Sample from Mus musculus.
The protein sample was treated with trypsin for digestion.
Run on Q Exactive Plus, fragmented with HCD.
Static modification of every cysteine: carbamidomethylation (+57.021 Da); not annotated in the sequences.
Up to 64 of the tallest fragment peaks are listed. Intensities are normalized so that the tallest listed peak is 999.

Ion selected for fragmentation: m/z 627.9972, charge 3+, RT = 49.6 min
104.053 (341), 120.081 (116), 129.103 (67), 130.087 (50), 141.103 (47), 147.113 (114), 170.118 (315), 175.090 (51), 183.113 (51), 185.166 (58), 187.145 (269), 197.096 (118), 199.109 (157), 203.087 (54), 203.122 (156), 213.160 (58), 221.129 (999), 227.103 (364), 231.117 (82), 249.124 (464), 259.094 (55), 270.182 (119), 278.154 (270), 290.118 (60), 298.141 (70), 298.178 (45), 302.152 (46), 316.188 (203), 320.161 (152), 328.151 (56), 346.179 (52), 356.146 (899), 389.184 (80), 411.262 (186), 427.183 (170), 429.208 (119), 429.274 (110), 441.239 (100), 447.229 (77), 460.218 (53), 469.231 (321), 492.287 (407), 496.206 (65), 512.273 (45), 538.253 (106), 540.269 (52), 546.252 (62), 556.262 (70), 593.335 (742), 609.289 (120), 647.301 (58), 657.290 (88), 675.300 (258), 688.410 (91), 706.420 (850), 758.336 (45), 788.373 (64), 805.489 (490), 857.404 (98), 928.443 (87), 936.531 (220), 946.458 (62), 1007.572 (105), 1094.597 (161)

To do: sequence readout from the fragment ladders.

The precursor sits at m/z 627.9972 with charge 3+, so the neutral mass is 1880.970 Da.

Series: y; read from: C-terminus; start: water plus a proton (19.018):
y1 147.113: +128.095 = K
y2 278.154: +131.041 = M
y(n) 492.287: +214.133 = a gap, perhaps L/I + T
y(n) 593.335: +101.048 = T
y(n) 706.420: +113.085 = L/I
y(n) 805.489: +99.069 = V
y(n) 936.531: +131.042 = M
y(n) 1007.572: +71.041 = A
y(n) 1094.597: +87.025 = S
Last y ion to whole peptide (MH+): 787.38 = an unassigned stretch

Here is the b series, read from the N-terminus and starting from a proton (1.007):
b2 249.124: +248.117 = a gap, perhaps F + T
b3 320.161: +71.037 = A
b(n) 675.300: +355.139 = an unassigned stretch
b(n) 946.458: +271.158 = an unassigned stretch

Between the cleavages of b 675.300 and y 1094.597, by the precursor mass: 113.09 = L/I

Combined: <248.117>A<355.139>LSAMVLT<214.133>MK. These steps give only the mass of each gap. Any L could be I.

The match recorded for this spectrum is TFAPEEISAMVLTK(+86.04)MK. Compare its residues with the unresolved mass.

TF weighs 248.116, for the gap of 248.117.
PEE weighs 355.138, for the gap of 355.139.
K(+86.04) weighs 214.132, for the gap of 214.133.
Peptide mass: 1880.963 Da (calculated).

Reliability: 90%
Matched peaks: 104.05 is imm(M) | 120.08 is imm(F) | 129.10 is y1-H2O | 130.09 is y1-NH3 | 147.11 is y1 | 175.09 is internal AM-CO | 185.17 is internal VL-CO | 199.11 is internal PE-CO | 203.09 is internal AM | 203.12 is internal MV-CO | 213.16 is internal VL | 221.13 is a2 | 227.10 is internal PE | 231.12 is internal MV | 249.12 is b2 | 259.09 is internal EE | 278.15 is y2 | 290.12 is internal SAM | 298.14 is internal APE | 298.18 is internal TK(+86.04)-H2O | 302.15 is b3-H2O | 316.19 is internal TK(+86.04) | 320.16 is b3 | 346.18 is internal K(+86.04)M | 356.15 is internal PEE | 389.18 is internal SAMV | 411.26 is internal LTK(+86.04)-H2O | 427.18 is internal APEE | 429.27 is internal LTK(+86.04) | 447.23 is internal TK(+86.04)M | 469.23 is internal PEEI | 492.29 is y3 | 556.26 is internal PEEIS | 593.34 is y4 | 647.30 is a6 | 657.29 is b6-H2O | 675.30 is b6 | 688.41 is y5-H2O | 706.42 is y5 | 805.49 is y6 | 857.40 is b8-H2O | 928.44 is b9-H2O | 936.53 is y7 | 946.46 is b9 | 1007.57 is y8 | 1094.60 is y9